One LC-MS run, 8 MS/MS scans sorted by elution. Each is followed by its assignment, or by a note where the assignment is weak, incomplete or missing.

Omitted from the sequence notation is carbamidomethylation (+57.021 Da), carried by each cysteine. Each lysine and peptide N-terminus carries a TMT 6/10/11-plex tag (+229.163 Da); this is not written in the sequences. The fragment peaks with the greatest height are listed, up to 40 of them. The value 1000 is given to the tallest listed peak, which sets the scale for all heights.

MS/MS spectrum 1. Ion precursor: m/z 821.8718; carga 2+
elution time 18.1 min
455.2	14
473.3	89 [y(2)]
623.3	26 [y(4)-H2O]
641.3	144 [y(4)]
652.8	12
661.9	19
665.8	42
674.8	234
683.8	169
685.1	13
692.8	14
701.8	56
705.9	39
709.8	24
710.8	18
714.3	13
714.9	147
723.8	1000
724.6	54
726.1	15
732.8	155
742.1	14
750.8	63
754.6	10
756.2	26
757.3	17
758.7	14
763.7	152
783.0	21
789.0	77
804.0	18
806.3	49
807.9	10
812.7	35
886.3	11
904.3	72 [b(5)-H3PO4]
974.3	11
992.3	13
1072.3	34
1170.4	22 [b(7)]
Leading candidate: S[+79.9663]RS[+79.9663]TT[+79.9663]PAPK, 0.40 or S[+79.9663]RST[+79.9663]T[+79.9663]PAPK, 0.25 or SRS[+79.9663]T[+79.9663]T[+79.9663]PAPK, 0.10 or S[+79.9663]RS[+79.9663]T[+79.9663]TPAPK, 0.05

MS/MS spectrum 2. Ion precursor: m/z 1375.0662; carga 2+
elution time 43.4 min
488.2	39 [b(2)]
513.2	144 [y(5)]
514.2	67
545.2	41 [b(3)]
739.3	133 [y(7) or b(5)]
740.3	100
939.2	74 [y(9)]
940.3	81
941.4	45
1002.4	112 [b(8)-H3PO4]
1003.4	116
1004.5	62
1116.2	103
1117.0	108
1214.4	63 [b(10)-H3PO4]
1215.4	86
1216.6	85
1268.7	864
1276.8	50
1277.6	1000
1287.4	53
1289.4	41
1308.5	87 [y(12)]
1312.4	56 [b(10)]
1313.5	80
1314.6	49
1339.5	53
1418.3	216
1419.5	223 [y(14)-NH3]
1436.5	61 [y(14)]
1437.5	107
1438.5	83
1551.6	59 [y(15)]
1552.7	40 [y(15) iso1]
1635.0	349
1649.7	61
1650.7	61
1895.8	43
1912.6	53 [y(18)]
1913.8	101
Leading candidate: EEGPPPPS[+79.9663]PDGASS[+79.9663]DAEPEPPSGR selected as M+1, 0.45 or EEGPPPPS[+79.9663]PDGAS[+79.9663]SDAEPEPPSGR selected as M+1, 0.45

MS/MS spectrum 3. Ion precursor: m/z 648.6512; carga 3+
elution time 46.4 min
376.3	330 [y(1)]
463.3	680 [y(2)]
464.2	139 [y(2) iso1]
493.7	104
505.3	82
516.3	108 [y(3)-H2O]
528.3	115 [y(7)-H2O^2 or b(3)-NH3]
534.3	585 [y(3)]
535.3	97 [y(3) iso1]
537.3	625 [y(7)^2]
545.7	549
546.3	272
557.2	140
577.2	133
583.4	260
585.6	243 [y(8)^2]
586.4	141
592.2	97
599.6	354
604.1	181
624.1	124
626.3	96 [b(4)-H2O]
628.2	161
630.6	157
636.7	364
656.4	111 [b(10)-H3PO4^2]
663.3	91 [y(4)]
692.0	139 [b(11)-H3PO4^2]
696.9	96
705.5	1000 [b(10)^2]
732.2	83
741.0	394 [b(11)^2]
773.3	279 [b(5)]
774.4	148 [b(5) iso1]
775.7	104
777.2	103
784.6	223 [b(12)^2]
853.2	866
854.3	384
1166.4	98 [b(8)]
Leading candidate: VESVEPS[+79.9663]ENEASK selected as M+1, 0.55 or VES[+79.9663]VEPSENEASK selected as M+1, 0.45

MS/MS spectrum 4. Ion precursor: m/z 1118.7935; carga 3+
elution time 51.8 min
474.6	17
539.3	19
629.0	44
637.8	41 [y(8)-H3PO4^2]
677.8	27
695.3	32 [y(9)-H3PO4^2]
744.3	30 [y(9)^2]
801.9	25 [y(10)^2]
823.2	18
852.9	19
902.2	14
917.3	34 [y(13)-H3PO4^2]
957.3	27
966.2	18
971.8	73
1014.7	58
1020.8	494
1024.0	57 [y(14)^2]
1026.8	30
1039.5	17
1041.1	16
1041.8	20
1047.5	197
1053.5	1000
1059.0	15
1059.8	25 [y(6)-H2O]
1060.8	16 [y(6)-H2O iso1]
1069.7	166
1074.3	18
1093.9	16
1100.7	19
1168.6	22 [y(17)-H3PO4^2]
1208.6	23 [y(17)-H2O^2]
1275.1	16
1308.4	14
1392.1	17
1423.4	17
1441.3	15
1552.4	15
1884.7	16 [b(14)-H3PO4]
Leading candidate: LS[+79.9663]S[+79.9663]EDEEEDEAEDDQS[+79.9663]EASGKK, 0.60 or LS[+79.9663]S[+79.9663]EDEEEDEAEDDQSEAS[+79.9663]GKK, 0.35

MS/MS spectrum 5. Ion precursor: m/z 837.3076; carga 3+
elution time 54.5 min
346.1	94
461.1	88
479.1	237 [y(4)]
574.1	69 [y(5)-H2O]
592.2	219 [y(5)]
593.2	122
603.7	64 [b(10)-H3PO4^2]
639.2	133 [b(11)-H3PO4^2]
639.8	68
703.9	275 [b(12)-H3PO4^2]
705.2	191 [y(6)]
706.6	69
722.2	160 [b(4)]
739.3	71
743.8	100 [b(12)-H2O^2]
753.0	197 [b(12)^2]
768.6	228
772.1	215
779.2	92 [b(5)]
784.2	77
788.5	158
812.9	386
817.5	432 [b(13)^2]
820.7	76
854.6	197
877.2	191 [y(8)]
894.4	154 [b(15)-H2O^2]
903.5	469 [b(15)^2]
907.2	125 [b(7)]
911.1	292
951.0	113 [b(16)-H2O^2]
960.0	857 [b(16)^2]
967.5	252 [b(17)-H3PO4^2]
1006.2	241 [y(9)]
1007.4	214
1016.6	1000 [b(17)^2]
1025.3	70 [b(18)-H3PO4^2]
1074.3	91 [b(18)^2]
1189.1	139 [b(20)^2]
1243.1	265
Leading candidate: M[+15.9949]ESEGGADDS[+79.9663]AEEGDLLDDDD, 0.99

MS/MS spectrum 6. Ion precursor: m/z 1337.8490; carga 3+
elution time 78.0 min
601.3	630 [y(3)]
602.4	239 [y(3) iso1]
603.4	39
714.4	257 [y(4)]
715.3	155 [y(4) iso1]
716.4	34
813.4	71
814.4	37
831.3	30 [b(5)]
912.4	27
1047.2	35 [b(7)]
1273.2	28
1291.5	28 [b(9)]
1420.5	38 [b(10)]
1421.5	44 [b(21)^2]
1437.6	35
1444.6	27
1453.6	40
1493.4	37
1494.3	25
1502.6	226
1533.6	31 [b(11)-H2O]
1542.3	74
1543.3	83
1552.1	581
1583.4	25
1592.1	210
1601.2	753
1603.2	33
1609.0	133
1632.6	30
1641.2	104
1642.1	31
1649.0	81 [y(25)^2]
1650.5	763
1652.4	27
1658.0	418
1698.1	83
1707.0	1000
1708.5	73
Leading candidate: EVEEDSEDEEMS[+79.9663]EDEEDDS[+79.9663]S[+79.9663]GEEVVIPQK, 0.65

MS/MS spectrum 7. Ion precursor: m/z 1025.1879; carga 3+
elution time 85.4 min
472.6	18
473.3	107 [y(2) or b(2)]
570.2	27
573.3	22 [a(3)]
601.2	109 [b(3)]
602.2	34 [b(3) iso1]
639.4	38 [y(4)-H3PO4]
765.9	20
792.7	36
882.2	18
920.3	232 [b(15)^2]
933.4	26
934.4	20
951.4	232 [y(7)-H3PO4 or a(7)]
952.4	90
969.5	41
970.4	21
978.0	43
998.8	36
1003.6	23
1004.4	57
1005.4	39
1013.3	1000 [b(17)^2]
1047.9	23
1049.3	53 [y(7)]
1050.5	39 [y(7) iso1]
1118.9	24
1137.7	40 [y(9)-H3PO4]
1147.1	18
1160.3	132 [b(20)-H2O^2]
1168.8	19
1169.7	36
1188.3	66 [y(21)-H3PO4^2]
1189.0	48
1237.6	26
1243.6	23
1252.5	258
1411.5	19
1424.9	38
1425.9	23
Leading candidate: WGQPPSPTPVPRPPDADPNTPS[+79.9663]PK, 0.70 or WGQPPSPTPVPRPPDADPNT[+79.9663]PSPK, 0.25

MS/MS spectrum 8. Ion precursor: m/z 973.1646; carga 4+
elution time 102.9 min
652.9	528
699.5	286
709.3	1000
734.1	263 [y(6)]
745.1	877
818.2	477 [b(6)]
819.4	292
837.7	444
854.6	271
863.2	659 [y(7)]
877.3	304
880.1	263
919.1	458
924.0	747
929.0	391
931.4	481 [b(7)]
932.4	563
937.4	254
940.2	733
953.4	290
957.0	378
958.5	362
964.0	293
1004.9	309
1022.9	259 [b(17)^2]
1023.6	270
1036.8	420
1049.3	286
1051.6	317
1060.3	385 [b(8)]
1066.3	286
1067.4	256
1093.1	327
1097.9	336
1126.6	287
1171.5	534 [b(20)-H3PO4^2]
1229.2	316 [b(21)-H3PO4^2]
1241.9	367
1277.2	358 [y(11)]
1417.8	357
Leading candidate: TAESSLLEDEIAQGEELDS[+79.9663]LDGGDEIENNENDE selected as M+1, 0.60

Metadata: This sample is of Homo sapiens origin. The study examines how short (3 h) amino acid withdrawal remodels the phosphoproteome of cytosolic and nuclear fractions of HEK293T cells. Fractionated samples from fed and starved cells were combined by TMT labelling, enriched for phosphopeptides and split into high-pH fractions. Sample details: strain: HEK293T; material: cells; extract: phosphopeptide enrichment (Fe-NTA); fraction: 1. Proteolysis was carried out with trypsin. Spectra from Orbitrap Fusion Lumos, fragmentation method CID. Fragment masses are of low resolution, good to about 0.5 m/z.